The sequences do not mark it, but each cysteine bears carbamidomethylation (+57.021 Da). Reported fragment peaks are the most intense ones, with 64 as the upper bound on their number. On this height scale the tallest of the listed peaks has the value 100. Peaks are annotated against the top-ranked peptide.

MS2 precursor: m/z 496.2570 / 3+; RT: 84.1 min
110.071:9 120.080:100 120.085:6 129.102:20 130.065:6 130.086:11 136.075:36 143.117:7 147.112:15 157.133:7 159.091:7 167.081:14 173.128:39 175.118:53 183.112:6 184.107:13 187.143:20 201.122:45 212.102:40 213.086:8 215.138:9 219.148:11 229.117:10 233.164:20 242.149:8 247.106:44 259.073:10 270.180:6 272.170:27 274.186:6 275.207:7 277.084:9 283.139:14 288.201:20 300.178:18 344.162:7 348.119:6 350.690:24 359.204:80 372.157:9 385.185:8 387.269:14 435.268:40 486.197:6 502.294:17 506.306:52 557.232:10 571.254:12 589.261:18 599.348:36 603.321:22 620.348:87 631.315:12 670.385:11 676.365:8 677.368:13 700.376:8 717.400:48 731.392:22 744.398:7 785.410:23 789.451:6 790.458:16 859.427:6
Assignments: 175.118 [y1], 213.086 [b2-CH4SO], 259.073 [b2-H2O], 274.186 [y2], 277.084 [b2], 300.178 [y5^2+], 372.157 [b3-H2O], 387.269 [y3], 502.294 [y4], 571.254 [b5-H2O], 589.261 [b5], 599.348 [y5], 670.385 [y6], 785.410 [y7]
Ranked matches: {"EM[+15.9949]IQAIDAPDIVR": "firm, 99%"}
Chemical formula: C63H107N17O22S; Monoisotopic mass: 1485.7497 Da; Explained intensity: 19%; Observed mass: 1485.749 Da; Order taken from the database: E1-M2, I3-A5

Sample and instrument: The sample: organism: Arabidopsis thaliana; strain: Col-0; material: purified chloroplasts from rosette leaves; time: about 9 weeks after sowing; medium: potting mix, short day (10 h light); extract: PreOmics iST lysis, S-trap tryptic digest. Enzyme: trypsin. Instrument and fragmentation method: Q Exactive HF, HCD.